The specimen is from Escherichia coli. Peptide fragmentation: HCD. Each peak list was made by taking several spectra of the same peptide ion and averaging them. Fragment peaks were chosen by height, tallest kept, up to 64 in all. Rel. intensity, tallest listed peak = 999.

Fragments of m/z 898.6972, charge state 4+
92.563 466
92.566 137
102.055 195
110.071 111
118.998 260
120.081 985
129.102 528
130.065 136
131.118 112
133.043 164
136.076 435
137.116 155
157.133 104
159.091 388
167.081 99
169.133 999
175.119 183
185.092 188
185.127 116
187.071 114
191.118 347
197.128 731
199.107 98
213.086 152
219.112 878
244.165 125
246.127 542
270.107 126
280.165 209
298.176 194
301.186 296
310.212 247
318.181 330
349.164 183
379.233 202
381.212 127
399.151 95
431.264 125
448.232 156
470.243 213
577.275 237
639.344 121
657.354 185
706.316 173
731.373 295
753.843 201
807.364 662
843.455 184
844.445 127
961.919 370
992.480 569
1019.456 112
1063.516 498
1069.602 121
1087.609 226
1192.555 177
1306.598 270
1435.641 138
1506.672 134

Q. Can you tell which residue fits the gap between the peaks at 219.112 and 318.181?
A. The match is valine (V): gap 99.069, residue mass 99.068.

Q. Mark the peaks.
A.
102.055	Imm-E
120.081	Imm-F
133.043	Imm-C(cam)
169.133	int(PV-CO)
175.119	y1
187.071	int(GE)
191.118	a2
197.128	int(PV)
199.107	int(TP)
219.112	b2
280.165	int(TPV-H2O)
298.176	int(TPV)
310.212	int(PVL)
318.181	b3
349.164	y3
431.264	b4
448.232	y4
470.243	int(PVLC[Carbamidomethyl])
577.275	y5
706.316	y6
753.843	y14^2
807.364	y7
961.919	y18^2
992.480	y9
1063.516	y10
1069.602	b10-H2O
1087.609	b10
1192.555	y11
1306.598	y12
1435.641	y13
1506.672	y14

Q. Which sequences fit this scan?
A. FAVLKEQGLTPVLC[Carbamidomethyl]IGETEAENEAGKTEEVCAR - 0.99

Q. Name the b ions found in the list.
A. b2, b3, b4 and b10.